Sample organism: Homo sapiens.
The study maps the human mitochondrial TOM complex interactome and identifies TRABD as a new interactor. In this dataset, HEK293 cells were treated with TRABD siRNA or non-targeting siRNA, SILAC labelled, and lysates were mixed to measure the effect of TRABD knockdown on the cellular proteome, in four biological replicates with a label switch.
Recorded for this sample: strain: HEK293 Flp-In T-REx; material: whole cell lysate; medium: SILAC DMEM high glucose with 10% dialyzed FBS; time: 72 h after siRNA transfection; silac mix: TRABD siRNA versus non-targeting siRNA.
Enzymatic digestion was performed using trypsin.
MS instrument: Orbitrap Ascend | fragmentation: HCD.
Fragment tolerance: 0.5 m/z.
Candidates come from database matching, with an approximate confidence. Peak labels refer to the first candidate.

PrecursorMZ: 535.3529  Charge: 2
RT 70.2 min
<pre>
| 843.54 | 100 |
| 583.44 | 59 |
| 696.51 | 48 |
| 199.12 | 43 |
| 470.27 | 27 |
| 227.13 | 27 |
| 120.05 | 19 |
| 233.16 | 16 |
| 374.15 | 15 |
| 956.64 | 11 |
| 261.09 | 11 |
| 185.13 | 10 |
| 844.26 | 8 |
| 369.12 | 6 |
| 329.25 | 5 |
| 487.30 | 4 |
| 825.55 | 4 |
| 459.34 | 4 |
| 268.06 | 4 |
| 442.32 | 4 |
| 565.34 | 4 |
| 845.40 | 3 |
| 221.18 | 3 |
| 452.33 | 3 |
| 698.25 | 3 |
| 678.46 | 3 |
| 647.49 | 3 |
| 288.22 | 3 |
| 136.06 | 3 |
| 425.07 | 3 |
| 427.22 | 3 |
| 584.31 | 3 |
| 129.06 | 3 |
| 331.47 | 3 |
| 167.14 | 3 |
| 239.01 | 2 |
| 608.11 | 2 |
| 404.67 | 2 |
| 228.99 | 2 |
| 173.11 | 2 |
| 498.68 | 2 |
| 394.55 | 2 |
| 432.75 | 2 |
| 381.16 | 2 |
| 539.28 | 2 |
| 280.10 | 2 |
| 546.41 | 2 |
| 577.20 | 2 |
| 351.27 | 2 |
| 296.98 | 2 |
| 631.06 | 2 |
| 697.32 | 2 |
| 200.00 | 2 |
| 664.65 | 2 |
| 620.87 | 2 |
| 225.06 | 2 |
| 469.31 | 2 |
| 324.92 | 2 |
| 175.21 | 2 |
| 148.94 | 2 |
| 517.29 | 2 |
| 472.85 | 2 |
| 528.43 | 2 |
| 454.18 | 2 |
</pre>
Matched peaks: 185.13: y1; 369.12: y3; 470.27: y4; 583.44: y5; 696.51: y6; 843.54: y7; 956.64: y8; 227.13: b2; 374.15: b3; 487.30: b4; 167.14: y1-H2O; 280.10: y2-H2O; 351.27: y3-H2O; 452.33: y4-H2O; 565.34: y5-H2O; 678.46: y6-H2O; 825.55: y7-H2O; 469.31: b4-H2O; 199.12: a2; 459.34: a4; 120.05: immonium F; 584.31: y5 13C; 697.32: y6 13C
Peptide matches:
1. LLFLLTALR[Label:13C(6)15N(4)] 99%
Mods: a heavy SILAC label on R9
Molecular formula: C46[13C]6H90N8[15N]4O11
Calculated mass: 1068.6935 Da
Error: -2.1 ppm
Matched intensity: 76%
Taxon: Homo sapiens
Neutral mass: 1068.691 Da
Residues the ladder does not order: A7-L8